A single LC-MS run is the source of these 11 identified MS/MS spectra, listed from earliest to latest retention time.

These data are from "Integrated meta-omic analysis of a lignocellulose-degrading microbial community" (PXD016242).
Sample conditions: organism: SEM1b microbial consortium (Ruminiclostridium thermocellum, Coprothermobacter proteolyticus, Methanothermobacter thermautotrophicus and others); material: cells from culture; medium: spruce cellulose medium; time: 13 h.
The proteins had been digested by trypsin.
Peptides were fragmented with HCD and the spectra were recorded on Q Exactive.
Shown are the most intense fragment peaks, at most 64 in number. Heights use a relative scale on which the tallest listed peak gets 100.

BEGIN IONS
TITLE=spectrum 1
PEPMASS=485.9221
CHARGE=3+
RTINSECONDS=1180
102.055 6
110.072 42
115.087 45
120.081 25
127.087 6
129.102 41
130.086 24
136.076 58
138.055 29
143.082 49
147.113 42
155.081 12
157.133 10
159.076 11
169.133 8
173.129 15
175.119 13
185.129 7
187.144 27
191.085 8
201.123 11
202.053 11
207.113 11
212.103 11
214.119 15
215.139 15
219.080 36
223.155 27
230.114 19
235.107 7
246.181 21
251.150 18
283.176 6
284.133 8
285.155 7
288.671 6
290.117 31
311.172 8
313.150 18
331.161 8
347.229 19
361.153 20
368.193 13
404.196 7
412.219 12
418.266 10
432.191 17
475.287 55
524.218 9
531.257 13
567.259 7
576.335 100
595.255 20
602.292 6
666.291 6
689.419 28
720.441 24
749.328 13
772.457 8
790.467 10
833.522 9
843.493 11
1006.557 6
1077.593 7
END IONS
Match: AAAM(+15.99)AYATLTGATVK
Confidence: firm, 99%
Theoretical neutral mass: 1454.7439 Da
Mass error: +0.4 ppm
Backbone bonds with an ion: 13 of 14
Measured neutral mass: 1454.744 Da
Ion assignments:
576.34 → y_6
136.08 → immonium Y
475.29 → y_5
143.08 → b_2
115.09 → a_2
147.11 → y_1
129.10 → y_1-18
219.08 → int. AM(+15.99)
290.12 → int. AAM(+15.99)
689.42 → y_7
187.14 → int. TL-28
130.09 → y_1-17
246.18 → y_2
361.15 → b_4
595.26 → b_6
230.11 → int. TGA
347.23 → y_3
432.19 → b_5
214.12 → b_3
215.14 → int. TL
531.26 → b_6-64
749.33 → b_8-18
368.19 → b_5-64
159.08 → int. TG
843.49 → y_9-18
207.11 → int. AY-28
201.12 → y_4-17^2
212.10 → int. TGA-18
418.27 → y_4
790.47 → y_8
772.46 → y_8-18
191.09 → int. AM(+15.99)-28
331.16 → int. TGAT
1077.59 → y_11-18
235.11 → int. AY
404.20 → a_5
567.26 → a_6
666.29 → b_7
602.29 → b_7-64
288.67 → y_6^2
1006.56 → y_10-18

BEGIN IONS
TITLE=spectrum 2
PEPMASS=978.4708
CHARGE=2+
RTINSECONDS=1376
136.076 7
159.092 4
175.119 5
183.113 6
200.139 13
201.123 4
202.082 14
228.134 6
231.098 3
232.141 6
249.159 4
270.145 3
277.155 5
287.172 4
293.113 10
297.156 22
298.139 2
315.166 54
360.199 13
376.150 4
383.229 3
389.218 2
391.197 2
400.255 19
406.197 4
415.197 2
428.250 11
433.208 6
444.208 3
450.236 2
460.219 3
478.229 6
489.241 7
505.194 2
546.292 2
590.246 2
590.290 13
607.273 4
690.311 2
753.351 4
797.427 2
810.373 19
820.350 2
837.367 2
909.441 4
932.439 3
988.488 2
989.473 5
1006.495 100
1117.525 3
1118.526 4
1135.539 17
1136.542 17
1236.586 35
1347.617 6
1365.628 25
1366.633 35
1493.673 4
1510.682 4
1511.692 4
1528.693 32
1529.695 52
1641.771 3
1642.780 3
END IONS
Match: ISNIYETEPVGYTEQGR
Confidence: firm, 99%
Theoretical neutral mass: 1954.9272 Da
Mass error: -0.1 ppm
Backbone bonds with an ion: 15 of 16
Measured neutral mass: 1954.927 Da
Ion assignments:
1006.50 → y_9
315.17 → b_3
1529.70 → y_13 iso1
1366.63 → y_12 iso1
1236.59 → y_11
1528.69 → y_13
1365.63 → y_12
297.16 → b_3-18
400.26 → a_4
810.37 → y_7
1136.54 → y_10 iso1
1135.54 → y_10
202.08 → int. SN
200.14 → int. NI-28
590.29 → y_5
360.20 → y_3
428.25 → b_4
293.11 → int. YE
136.08 → immonium Y
489.24 → y_4
1347.62 → y_12-18
232.14 → y_2
478.23 → int. SNIY
228.13 → int. NI
183.11 → b_2-18
277.16 → int. IY
989.47 → y_9-17
175.12 → y_1
201.12 → b_2
287.17 → a_3
753.35 → y_6
1511.69 → y_13-18 iso1
406.20 → int. IYE
249.16 → int. IY-28
1118.53 → y_10-18 iso1
909.44 → y_8
1510.68 → y_13-18
1642.78 → y_14 iso1
1117.53 → y_10-18
231.10 → int. ET
1641.77 → y_14
932.44 → b_8-18
391.20 → int. NIY
298.14 → b_3-17
988.49 → y_9-18

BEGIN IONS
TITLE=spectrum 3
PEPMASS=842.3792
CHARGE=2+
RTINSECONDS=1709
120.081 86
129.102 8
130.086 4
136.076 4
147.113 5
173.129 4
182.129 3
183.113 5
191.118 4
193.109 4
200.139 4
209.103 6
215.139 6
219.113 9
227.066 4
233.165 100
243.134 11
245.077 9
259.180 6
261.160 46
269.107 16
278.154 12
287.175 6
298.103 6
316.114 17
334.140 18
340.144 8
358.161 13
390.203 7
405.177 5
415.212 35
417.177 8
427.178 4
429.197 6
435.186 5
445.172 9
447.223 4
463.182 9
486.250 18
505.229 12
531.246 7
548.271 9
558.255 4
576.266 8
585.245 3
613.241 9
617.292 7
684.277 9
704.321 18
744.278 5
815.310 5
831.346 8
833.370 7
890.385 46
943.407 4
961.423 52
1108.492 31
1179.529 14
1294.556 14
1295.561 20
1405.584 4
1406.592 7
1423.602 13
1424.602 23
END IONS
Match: FLEDAFAGESMAHMK
Confidence: firm, 99%
Theoretical neutral mass: 1682.7433 Da
Mass error: +0.3 ppm
Backbone bonds with an ion: 13 of 14
Measured neutral mass: 1682.744 Da
Ion assignments:
233.17 → a_2
120.08 → immonium F
961.42 → y_9
890.39 → y_8
261.16 → b_2
415.21 → y_3
1108.49 → y_10
1424.60 → y_13 iso1
1295.56 → y_12 iso1
334.14 → int. DAF
486.25 → y_4
704.32 → y_6
316.11 → int. EDA
269.11 → int. HM
1294.56 → y_12
1179.53 → y_11
1423.60 → y_13
358.16 → int. LED
278.15 → y_2
505.23 → b_4
243.13 → int. LE
245.08 → int. ED
463.18 → int. EDAF
548.27 → a_5
219.11 → int. AF
576.27 → b_5
340.14 → int. MAH
129.10 → y_1-18
390.20 → b_3
833.37 → y_7
617.29 → y_5
215.14 → int. LE-28
298.10 → int. EDA-18
209.10 → int. AH
429.20 → int. LEDA
147.11 → y_1
405.18 → int. DAFA
227.07 → int. ED-18
191.12 → int. AF-28
427.18 → int. SMAH
558.26 → b_5-18
943.41 → y_9-18
1405.58 → y_13-18
130.09 → y_1-17

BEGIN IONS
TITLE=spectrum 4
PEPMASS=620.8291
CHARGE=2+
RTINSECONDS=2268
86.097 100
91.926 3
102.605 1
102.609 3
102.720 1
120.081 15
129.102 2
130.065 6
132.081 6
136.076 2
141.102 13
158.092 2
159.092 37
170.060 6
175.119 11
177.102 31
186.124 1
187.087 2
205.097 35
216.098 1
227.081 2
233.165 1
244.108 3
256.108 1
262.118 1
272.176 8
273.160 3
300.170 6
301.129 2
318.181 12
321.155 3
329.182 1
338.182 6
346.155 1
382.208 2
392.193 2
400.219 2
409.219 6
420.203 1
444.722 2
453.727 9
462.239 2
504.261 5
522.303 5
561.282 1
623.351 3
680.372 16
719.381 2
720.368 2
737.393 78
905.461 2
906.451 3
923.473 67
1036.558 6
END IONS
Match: GFIWGGTLAYR
Confidence: firm, 99%
Theoretical neutral mass: 1239.6400 Da
Mass error: +2.9 ppm
Backbone bonds with an ion: 9 of 10
Measured neutral mass: 1239.644 Da
Ion assignments:
86.10 → immonium L/I
737.39 → y_7
923.47 → y_8
159.09 → immonium W
205.10 → b_2
177.10 → a_2
680.37 → y_6
120.08 → immonium F
318.18 → b_3
175.12 → y_1
453.73 → y_8-17^2
409.22 → y_3
300.17 → b_3-18
338.18 → y_2
1036.56 → y_9
522.30 → y_4
504.26 → b_4
623.35 → y_5
321.16 → y_2-17
244.11 → int. WG
906.45 → y_8-17
719.38 → y_7-18
301.13 → int. WGG
392.19 → y_3-17
158.09 → y_1-17
187.09 → b_2-18
136.08 → immonium Y
905.46 → y_8-18
462.24 → y_8^2
720.37 → y_7-17
561.28 → b_5
216.10 → int. GGT
329.18 → int. GGTL

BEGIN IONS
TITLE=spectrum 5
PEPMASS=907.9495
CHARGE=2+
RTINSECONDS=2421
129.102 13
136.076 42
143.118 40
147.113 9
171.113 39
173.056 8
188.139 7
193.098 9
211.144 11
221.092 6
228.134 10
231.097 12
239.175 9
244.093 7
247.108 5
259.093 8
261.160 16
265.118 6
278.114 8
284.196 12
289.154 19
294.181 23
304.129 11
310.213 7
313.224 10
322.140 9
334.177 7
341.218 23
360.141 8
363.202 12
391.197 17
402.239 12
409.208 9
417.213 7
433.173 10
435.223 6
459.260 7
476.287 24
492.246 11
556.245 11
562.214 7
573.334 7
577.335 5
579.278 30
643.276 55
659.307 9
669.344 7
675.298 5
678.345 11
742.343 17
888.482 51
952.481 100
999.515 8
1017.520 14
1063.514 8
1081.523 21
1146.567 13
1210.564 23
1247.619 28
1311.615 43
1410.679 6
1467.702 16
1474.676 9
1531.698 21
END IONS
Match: GILGYTEEPLVSM(+15.99)DFK
Confidence: firm, 99%
Theoretical neutral mass: 1813.8808 Da
Mass error: +2.0 ppm
Backbone bonds with an ion: 13 of 15
Measured neutral mass: 1813.884 Da
Ion assignments:
952.48 → y_8
643.28 → y_5
888.48 → y_8-64
1311.62 → y_11
136.08 → immonium Y
143.12 → a_2
171.11 → b_2
579.28 → y_5-64
1247.62 → y_11-64
1210.56 → y_10
294.18 → y_2
341.22 → b_4
1531.70 → y_13
1081.52 → y_9
391.20 → y_3-18
742.34 → y_6
1467.70 → y_13-64
1017.52 → y_9-64
1146.57 → y_10-64
129.10 → y_1-18
284.20 → b_3
231.10 → int. TE
678.35 → y_6-64
304.13 → int. GYT-18
492.25 → y_4-64
556.25 → y_4
211.14 → int. PL
313.22 → a_4
659.31 → int. PLVSM(+15.99)D
322.14 → int. GYT
147.11 → y_1
1474.68 → y_12
193.10 → int. GY-28
409.21 → y_3
259.09 → int. EE
1063.51 → y_9-18
360.14 → int. TEE
334.18 → int. LGY
310.21 → int. PLV
265.12 → int. YT
221.09 → int. GY
1410.68 → y_12-64
435.22 → int. LGYT
247.11 → int. YT-18

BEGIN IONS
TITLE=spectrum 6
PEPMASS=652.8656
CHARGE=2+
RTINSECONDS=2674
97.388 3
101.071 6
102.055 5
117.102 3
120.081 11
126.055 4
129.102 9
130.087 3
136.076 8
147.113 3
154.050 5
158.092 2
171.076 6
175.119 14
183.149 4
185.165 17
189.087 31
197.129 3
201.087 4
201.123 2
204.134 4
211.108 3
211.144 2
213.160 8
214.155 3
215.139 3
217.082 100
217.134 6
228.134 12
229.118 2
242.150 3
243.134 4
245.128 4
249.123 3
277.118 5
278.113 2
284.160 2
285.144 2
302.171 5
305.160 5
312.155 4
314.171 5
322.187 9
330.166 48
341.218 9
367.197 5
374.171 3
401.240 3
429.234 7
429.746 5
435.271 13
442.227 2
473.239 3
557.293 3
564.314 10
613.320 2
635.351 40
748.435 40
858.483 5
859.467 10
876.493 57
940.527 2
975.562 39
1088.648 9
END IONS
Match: SEIVQIAEIFR
Confidence: firm, 99%
Theoretical neutral mass: 1303.7136 Da
Mass error: +2.3 ppm
Backbone bonds with an ion: 9 of 10
Measured neutral mass: 1303.717 Da
Ion assignments:
217.08 → b_2
876.49 → y_7
330.17 → b_3
635.35 → y_5
748.44 → y_6
975.56 → y_8
189.09 → a_2
185.17 → int. IV-28
175.12 → y_1
435.27 → y_3
228.13 → int. VQ
120.08 → immonium F
564.31 → y_4
859.47 → y_7-17
322.19 → y_2
341.22 → int. IVQ
1088.65 → y_9
213.16 → int. IV
429.23 → b_4
101.07 → immonium Q
305.16 → y_2-17
858.48 → y_7-18
314.17 → int. IAE
102.06 → immonium E
429.75 → y_7-18^2
302.17 → a_3
201.09 → int. AE
243.13 → int. EI
312.16 → b_3-18
214.16 → int. QI-28
215.14 → int. EI-28
557.29 → b_5
242.15 → int. QI
401.24 → a_4
158.09 → y_1-17
442.23 → int. QIAE

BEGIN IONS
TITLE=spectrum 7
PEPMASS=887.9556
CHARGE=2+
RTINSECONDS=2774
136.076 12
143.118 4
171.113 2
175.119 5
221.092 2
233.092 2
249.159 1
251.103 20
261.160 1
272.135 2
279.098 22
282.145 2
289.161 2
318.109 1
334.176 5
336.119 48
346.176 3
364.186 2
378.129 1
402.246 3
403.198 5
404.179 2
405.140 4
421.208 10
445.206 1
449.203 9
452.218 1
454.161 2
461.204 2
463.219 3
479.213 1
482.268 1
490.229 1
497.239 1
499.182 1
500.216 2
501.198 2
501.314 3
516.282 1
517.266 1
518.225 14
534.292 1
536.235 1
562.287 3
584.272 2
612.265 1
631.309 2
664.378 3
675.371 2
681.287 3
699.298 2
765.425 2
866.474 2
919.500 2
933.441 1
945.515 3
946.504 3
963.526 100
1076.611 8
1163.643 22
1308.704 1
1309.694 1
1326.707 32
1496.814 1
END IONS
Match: DYGIYSIPTTYVINR
Confidence: firm, 99%
Theoretical neutral mass: 1773.8938 Da
Mass error: +1.6 ppm
Backbone bonds with an ion: 13 of 14
Measured neutral mass: 1773.897 Da
Ion assignments:
963.53 → y_8
336.12 → b_3
1326.71 → y_11
279.10 → b_2
1163.64 → y_10
251.10 → a_2
136.08 → immonium Y
421.21 → a_4
449.20 → b_4
1076.61 → y_9
334.18 → int. YGI
175.12 → y_1
143.12 → int. GI-28
681.29 → b_6-18
562.29 → int. PTTYV
402.25 → y_3
946.50 → y_8-17
346.18 → int. IYS-18
945.52 → y_8-18
501.31 → y_4
664.38 → y_5
463.22 → int. PTTY
699.30 → b_6
289.16 → y_2
765.43 → y_6
221.09 → int. YG
171.11 → int. GI
272.14 → y_2-17
675.37 → int. PTTYVI
364.19 → int. IYS
584.27 → a_5
866.47 → y_7
482.27 → y_8^2
612.27 → b_5
1496.81 → y_13
318.11 → b_3-18
497.24 → int. YGIY
1308.70 → y_11-18

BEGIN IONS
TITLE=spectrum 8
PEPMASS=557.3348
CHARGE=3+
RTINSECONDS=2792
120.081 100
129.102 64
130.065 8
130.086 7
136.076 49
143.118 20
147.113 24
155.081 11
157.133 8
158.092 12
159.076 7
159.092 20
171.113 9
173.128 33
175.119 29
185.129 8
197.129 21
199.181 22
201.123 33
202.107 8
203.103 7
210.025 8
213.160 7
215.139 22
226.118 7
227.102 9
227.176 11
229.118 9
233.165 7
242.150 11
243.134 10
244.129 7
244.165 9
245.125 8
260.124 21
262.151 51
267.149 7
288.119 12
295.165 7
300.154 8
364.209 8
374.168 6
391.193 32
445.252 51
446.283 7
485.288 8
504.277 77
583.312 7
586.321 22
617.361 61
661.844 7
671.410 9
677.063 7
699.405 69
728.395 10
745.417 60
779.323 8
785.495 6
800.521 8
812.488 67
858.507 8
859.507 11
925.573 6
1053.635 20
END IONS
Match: KGITGEILLQILESR
Confidence: firm, 99%
Theoretical neutral mass: 1668.9774 Da
Mass error: +3.1 ppm
Backbone bonds with an ion: 9 of 14
Measured neutral mass: 1668.983 Da
Ion assignments:
504.28 → y_4
699.41 → b_7
812.49 → b_8
617.36 → y_5
745.42 → y_6
262.15 → y_2
391.19 → y_3
175.12 → y_1
199.18 → int. IL-28
586.32 → b_6
215.14 → int. IT
197.13 → int. IT-18
143.12 → int. GI-28
1053.64 → b_10
288.12 → int. TGE
158.09 → y_1-17
227.18 → int. IL
242.15 → int. LQ
728.40 → y_6-17
243.13 → int. EI
171.11 → int. GI
671.41 → a_7
858.51 → y_7
245.13 → y_2-17
364.21 → y_6-18^2
300.15 → int. GEI
244.13 → y_4-17^2
159.08 → int. TG
925.57 → b_9
374.17 → y_3-17

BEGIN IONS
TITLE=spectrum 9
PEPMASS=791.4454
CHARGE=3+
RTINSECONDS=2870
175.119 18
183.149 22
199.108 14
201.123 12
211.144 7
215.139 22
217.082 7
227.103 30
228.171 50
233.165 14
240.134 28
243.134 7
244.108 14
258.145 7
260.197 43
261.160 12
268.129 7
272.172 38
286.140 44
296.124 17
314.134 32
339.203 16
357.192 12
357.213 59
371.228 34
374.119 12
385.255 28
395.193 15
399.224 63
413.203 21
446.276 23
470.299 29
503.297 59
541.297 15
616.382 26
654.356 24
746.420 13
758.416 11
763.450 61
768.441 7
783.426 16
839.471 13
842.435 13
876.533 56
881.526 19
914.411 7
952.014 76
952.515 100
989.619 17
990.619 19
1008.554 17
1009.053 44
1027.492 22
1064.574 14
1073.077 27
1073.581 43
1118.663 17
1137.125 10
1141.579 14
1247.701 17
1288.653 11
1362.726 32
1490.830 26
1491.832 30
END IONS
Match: VKELPESVKDEEIIFLGWLK
Confidence: firm, 99%
Theoretical neutral mass: 2371.3039 Da
Mass error: +4.4 ppm
Backbone bonds with an ion: 16 of 19
Measured neutral mass: 2371.314 Da
Ion assignments:
952.52 → y_16^2 iso1
952.01 → y_16^2
763.45 → y_6
503.30 → y_4
357.21 → b_3
876.53 → y_7
228.17 → b_2
1073.58 → y_18^2 iso1
260.20 → y_2
371.23 → int. KEL
1362.73 → y_11
314.13 → int. PES
227.10 → int. PE
1491.83 → y_12 iso1
470.30 → b_4
240.13 → int. KE-18
1073.08 → y_18^2
616.38 → y_5
1490.83 → y_12
446.28 → y_3
215.14 → int. EL-28
413.20 → int. PESV
990.62 → y_8 iso1
989.62 → y_8
1118.66 → y_9
1247.70 → y_10
296.12 → int. PES-18
1008.55 → y_17^2
339.20 → b_3-18
783.43 → b_7
541.30 → int. PESVK
233.17 → int. IF-28
199.11 → int. PE-28
244.11 → int. GW
746.42 → y_6-17
261.16 → int. IF
357.19 → int. LGW
374.12 → int. DEE
758.42 → y_19^3
1137.13 → y_19^2
217.08 → int. ES
211.14 → b_2-17
258.15 → int. KE
243.13 → int. EL

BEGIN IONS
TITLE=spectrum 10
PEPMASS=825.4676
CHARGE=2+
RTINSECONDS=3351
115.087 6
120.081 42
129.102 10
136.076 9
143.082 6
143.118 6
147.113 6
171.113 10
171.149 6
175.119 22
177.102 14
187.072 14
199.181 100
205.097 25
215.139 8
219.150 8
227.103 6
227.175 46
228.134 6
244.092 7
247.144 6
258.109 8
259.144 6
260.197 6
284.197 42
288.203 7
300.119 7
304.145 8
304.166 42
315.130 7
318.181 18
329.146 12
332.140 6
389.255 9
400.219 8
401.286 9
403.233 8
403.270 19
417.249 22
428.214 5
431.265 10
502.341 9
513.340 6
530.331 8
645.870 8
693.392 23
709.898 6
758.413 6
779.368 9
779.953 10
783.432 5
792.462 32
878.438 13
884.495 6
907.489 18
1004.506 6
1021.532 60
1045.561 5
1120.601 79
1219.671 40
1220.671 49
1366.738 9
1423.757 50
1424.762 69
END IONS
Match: LIGFVVNDVYEIIR
Confidence: firm, 99%
Theoretical neutral mass: 1648.9188 Da
Mass error: +1.1 ppm
Backbone bonds with an ion: 12 of 13
Measured neutral mass: 1648.921 Da
Ion assignments:
199.18 → a_2
1120.60 → b_10
1424.76 → y_12 iso1
1021.53 → y_8
1423.76 → y_12
1220.67 → y_10 iso1
227.18 → b_2
120.08 → immonium F
304.17 → int. GFV
284.20 → b_3
1219.67 → y_10
792.46 → y_6
205.10 → int. GF
693.39 → y_5
175.12 → y_1
417.25 → int. IGFV
403.27 → a_4
318.18 → int. IGF
907.49 → y_7
177.10 → int. GF-28
329.15 → int. VND
431.27 → b_4
171.11 → int. IG
136.08 → immonium Y
401.29 → y_3
502.34 → a_5
1366.74 → y_11
219.15 → int. FV-28
530.33 → b_5
403.23 → int. GFVV
288.20 → y_2
247.14 → int. FV
1004.51 → y_8-17
143.12 → int. IG-28
428.21 → int. VVND

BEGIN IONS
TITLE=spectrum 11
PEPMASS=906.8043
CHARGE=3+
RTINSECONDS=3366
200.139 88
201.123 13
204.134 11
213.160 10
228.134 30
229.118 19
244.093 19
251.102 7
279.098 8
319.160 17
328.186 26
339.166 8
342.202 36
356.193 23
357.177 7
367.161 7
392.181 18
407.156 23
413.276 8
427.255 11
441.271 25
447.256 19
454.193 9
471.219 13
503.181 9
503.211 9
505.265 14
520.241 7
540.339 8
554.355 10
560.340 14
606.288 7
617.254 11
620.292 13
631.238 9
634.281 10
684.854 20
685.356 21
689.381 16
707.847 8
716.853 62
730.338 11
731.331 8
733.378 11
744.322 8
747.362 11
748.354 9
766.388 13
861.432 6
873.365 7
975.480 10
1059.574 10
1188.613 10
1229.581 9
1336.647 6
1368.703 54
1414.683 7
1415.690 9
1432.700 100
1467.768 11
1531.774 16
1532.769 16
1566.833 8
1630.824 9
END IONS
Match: NLQDYILDIVVPM(+15.99)EEQIEIKDGK
Confidence: firm, 99%
Theoretical neutral mass: 2717.3833 Da
Mass error: +2.8 ppm
Backbone bonds with an ion: 16 of 22
Measured neutral mass: 2717.391 Da
Ion assignments:
1432.70 → y_12
200.14 → a_2
716.85 → y_12^2
1368.70 → y_12-64
342.20 → int. ILD
228.13 → b_2
328.19 → int. DIV
441.27 → int. LDIV
356.19 → b_3
407.16 → int. QDY
685.36 → y_12-64^2 iso1
684.85 → y_12-64^2
447.26 → y_4
229.12 → int. LD
244.09 → int. QD
392.18 → int. DYI
319.16 → y_3
1532.77 → y_13 iso1
689.38 → y_6
1531.77 → y_13
505.27 → int. DYIL
560.34 → y_5
766.39 → y_13^2
201.12 → int. LD-28
471.22 → b_4
204.13 → y_2
427.26 → int. DIVV
617.25 → b_5-17
1467.77 → y_13-64
730.34 → b_6-17
747.36 → b_6
1188.61 → y_10
634.28 → b_5
1059.57 → y_9
975.48 → b_8
213.16 → int. IV
503.18 → int. PM(+15.99)EE
1630.82 → y_14
1415.69 → y_12-18 iso1
631.24 → int. PM(+15.99)EEQ
454.19 → b_4-17
744.32 → int. PM(+15.99)EEQI
279.10 → int. DY
707.85 → y_12-18^2
339.17 → b_3-17
1566.83 → y_14-64
1414.68 → y_12-18
606.29 → a_5
520.24 → int. LQDY
357.18 → int. LQD
251.10 → int. DY-28